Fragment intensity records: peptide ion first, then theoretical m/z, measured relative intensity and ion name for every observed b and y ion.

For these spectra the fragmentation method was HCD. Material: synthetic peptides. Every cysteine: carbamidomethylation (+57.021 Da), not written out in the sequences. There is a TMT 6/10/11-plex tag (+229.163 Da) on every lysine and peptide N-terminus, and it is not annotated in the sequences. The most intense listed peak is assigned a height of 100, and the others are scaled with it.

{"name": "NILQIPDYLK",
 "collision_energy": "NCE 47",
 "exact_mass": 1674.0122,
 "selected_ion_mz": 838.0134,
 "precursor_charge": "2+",
 "data": [[344.213, 100, "b1"], [376.276, 25, "y1"], [457.297, 46, "b2"], [489.360, 7, "y2"], [570.381, 28, "b3"], [652.423, 9, "y3"], [698.440, 17, "b4"], [767.450, 1, "y4"], [811.524, 1, "b5"], [864.503, 5, "y5"]]}

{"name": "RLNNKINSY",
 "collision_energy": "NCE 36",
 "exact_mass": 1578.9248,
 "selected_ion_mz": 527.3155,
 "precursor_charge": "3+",
 "data": [[182.081, 100, "y1"], [193.639, 31, "b1^2"], [269.113, 88, "y2"], [307.203, 19, "b3^2"], [364.224, 27, "b4^2"], [383.156, 12, "y3"], [386.271, 15, "b1"], [542.853, 88, "b5^2"], [599.395, 50, "b6^2"], [613.398, 19, "b3"], [656.417, 85, "b7^2"], [727.441, 88, "b4"], [853.498, 19, "y5"], [967.541, 15, "y6"]]}

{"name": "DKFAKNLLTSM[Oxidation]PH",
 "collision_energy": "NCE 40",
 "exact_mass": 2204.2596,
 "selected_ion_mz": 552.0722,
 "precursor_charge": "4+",
 "data": [[156.077, 100, "y1"], [253.130, 61, "y2"], [345.197, 14, "b1"], [351.731, 8, "b2^2"], [425.265, 7, "b3^2"], [426.611, 17, "b5^3"], [460.784, 4, "b4^2"], [464.625, 71, "b6^3"], [502.320, 96, "b7^3"], [540.015, 67, "b8^3"], [573.697, 50, "b9^3"], [602.708, 43, "b10^3"], [639.413, 2, "b5^2"], [651.720, 3, "b11^3"], [696.434, 7, "b6^2"], [702.455, 1, "b2"], [752.976, 6, "b7^2"], [809.518, 6, "b8^2"], [860.042, 3, "b9^2"], [903.558, 2, "b10^2"]]}

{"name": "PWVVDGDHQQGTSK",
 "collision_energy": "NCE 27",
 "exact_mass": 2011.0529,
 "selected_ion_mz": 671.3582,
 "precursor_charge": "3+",
 "data": [[376.276, 24, "y1"], [439.251, 12, "y6^2"], [463.308, 35, "y2"], [507.780, 33, "y7^2"], [513.302, 5, "b2"], [564.355, 19, "y3"], [568.290, 46, "b8^2"], [593.804, 55, "y9^2"], [612.371, 10, "b3"], [621.377, 89, "y4"], [632.320, 100, "b9^2"], [651.318, 17, "y10^2"], [696.349, 57, "b10^2"], [700.852, 4, "y11^2"], [711.439, 21, "b4"], [724.860, 15, "b11^2"], [749.435, 56, "y5"], [775.383, 4, "b12^2"], [826.466, 32, "b5"], [877.494, 15, "y6"], [998.514, 29, "b7"], [1135.573, 11, "b8"]]}

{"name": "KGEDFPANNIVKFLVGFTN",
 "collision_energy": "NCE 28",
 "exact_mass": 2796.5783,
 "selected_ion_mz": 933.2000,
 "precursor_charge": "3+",
 "data": [[133.061, 12, "y1"], [234.108, 44, "y2"], [381.177, 6, "y3"], [438.198, 12, "y4"], [444.763, 100, "b4^2"], [518.297, 25, "b5^2"], [537.267, 25, "y5"], [566.824, 12, "b6^2"], [602.342, 19, "b7^2"], [650.351, 12, "y6"], [659.364, 25, "b8^2"], [716.385, 69, "b9^2"], [772.927, 94, "b10^2"], [797.419, 12, "y7"], [822.461, 37, "b11^2"], [882.006, 6, "y14^2"], [888.519, 19, "b4"], [1001.090, 37, "b12^2"], [1035.588, 12, "b5"], [1074.625, 31, "b13^2"], [1131.167, 44, "b14^2"], [1154.677, 19, "y8"], [1180.701, 56, "b15^2"], [1209.212, 25, "b16^2"], [1253.745, 25, "y9"], [1282.746, 19, "b17^2"]]}

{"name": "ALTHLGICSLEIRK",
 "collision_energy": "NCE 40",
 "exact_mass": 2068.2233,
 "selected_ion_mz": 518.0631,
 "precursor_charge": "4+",
 "data": [[266.692, 1, "y2^2"], [301.207, 18, "b1"], [323.234, 23, "y3^2"], [326.703, 30, "b4^2"], [376.276, 29, "y1"], [383.245, 5, "b5^2"], [387.755, 2, "y4^2"], [411.755, 17, "b6^2"], [414.291, 33, "b2"], [444.297, 2, "y5^2"], [468.297, 4, "b7^2"], [487.813, 7, "y6^2"], [515.339, 100, "b3"], [518.971, 2, "y11^3"], [532.377, 2, "y2"], [548.313, 2, "b8^2"], [567.829, 26, "y7^2"], [645.461, 2, "y3"], [652.398, 23, "b4"], [652.882, 78, "y9^2"], [709.424, 27, "y10^2"], [765.482, 1, "b5"], [774.503, 2, "y4"], [777.953, 1, "y11^2"], [822.503, 2, "b6"], [887.588, 1, "y5"], [974.620, 3, "y6"], [1134.650, 5, "y7"], [1304.756, 1, "y9"]]}

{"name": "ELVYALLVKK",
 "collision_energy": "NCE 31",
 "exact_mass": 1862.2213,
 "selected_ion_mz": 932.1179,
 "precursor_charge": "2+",
 "data": [[359.213, 45, "b1"], [376.276, 46, "y1"], [472.297, 61, "b2"], [529.889, 6, "y5^2"], [565.407, 7, "y6^2"], [571.365, 100, "b3"], [646.939, 13, "y7^2"], [696.473, 5, "y8^2"], [733.534, 59, "y2"], [734.429, 47, "b4"], [744.484, 35, "b9^2"], [753.015, 20, "y9^2"], [805.466, 52, "b5"], [832.602, 48, "y3"], [918.550, 48, "b6"], [945.686, 44, "y4"], [1031.634, 34, "b7"], [1058.770, 35, "y5"], [1129.807, 31, "y6"], [1130.702, 18, "b8"], [1292.871, 41, "y7"], [1391.939, 13, "y8"], [1487.960, 8, "b9"], [1505.023, 6, "y9"]]}

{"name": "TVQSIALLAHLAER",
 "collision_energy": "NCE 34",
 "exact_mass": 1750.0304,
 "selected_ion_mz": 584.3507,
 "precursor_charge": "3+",
 "data": [[175.119, 25, "y1"], [304.162, 5, "y2"], [313.174, 42, "y5^2"], [331.218, 5, "b1"], [348.693, 20, "y6^2"], [375.199, 28, "y3"], [405.235, 19, "y7^2"], [430.286, 21, "b2"], [461.777, 13, "y8^2"], [488.283, 47, "y4"], [497.296, 7, "y9^2"], [553.838, 1, "y10^2"], [558.345, 30, "b3"], [625.342, 77, "y5"], [632.385, 6, "b10^2"], [645.377, 88, "b4"], [688.927, 1, "b11^2"], [696.379, 100, "y6"], [724.445, 1, "b12^2"], [758.461, 32, "b5"], [788.967, 2, "b13^2"], [809.463, 56, "y7"], [829.498, 84, "b6"], [922.547, 24, "y8"], [942.582, 37, "b7"], [993.584, 28, "y9"], [1055.666, 6, "b8"], [1106.668, 1, "y10"], [1126.703, 9, "b9"], [1193.700, 2, "y11"]]}

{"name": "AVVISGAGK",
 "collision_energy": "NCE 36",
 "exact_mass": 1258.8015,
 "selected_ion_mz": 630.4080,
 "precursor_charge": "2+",
 "data": [[301.207, 69, "b1"], [376.276, 47, "y1"], [400.276, 87, "b2"], [433.297, 14, "y2"], [499.344, 100, "b3"], [504.334, 9, "y3"], [561.356, 48, "y4"], [612.428, 59, "b4"], [648.388, 100, "y5"], [699.460, 23, "b5"], [761.472, 76, "y6"], [860.540, 78, "y7"], [959.609, 42, "y8"]]}

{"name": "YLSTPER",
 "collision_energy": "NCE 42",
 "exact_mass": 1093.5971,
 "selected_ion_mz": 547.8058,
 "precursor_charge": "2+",
 "data": [[175.119, 100, "y1"], [304.162, 2, "y2"], [393.234, 45, "b1"], [401.214, 19, "y3"], [502.262, 5, "y4"], [506.318, 27, "b2"], [589.294, 11, "y5"], [593.350, 34, "b3"], [694.397, 30, "b4"], [702.378, 15, "y6"], [920.493, 8, "b6"]]}